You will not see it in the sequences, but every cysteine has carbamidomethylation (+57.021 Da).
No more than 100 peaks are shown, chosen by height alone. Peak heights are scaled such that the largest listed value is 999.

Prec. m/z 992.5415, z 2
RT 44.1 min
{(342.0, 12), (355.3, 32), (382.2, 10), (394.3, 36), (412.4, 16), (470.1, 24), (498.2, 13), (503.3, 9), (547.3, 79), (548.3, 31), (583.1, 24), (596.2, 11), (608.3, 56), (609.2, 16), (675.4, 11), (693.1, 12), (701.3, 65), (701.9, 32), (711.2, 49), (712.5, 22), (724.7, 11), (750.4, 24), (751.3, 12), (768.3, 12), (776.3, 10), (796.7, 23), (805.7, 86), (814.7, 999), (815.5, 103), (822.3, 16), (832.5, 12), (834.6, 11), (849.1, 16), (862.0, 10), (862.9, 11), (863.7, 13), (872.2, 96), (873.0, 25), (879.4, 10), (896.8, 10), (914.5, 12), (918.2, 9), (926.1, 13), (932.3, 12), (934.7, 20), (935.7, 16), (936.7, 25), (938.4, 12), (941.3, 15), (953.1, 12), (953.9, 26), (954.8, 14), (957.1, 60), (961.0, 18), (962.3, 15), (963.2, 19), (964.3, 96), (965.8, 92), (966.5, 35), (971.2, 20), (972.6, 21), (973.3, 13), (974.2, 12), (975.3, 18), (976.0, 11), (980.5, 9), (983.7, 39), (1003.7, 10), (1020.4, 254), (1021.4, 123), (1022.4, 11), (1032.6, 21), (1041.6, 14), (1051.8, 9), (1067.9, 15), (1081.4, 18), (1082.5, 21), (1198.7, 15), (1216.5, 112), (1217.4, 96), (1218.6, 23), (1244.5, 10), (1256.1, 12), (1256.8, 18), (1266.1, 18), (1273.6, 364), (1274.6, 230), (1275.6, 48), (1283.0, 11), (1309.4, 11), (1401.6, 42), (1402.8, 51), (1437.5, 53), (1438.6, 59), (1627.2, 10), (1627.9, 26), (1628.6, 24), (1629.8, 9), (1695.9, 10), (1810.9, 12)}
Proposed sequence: LKDPEKGPVPTFQPFQR
Reliability: 0.99
Mods: none
Precursor mass error: +5.4 ppm
Explained intensity: 63%
Cleavages seen: 7 of 16
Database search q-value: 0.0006
Protein match: Negative elongation factor E (NELFE, P18615)
Residues: 96-112
Interpreted peaks: 547.3 is y4, 1020.4 is y8, 1216.5 is y10, 1273.6 is y11, 1401.6 is y12, 701.3 is y12++, 1627.9 is y14, 814.7 is y14++, 872.2 is y15++, 583.1 is b5, 711.2 is b6, 964.3 is b9, 1437.5 is b13, 750.4 is b7-H2O, 548.3 is y4 M+1, 1021.4 is y8 M+1, 1217.4 is y10 M+1, 1274.6 is y11 M+1, 1438.6 is b13 M+1

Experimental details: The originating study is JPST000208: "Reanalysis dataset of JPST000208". The sample was obtained from Homo sapiens. Cleaved with trypsin. Spectra were acquired on LTQ Orbitrap Velos. Fragments were measured at unit resolution, so match them within 0.5 m/z.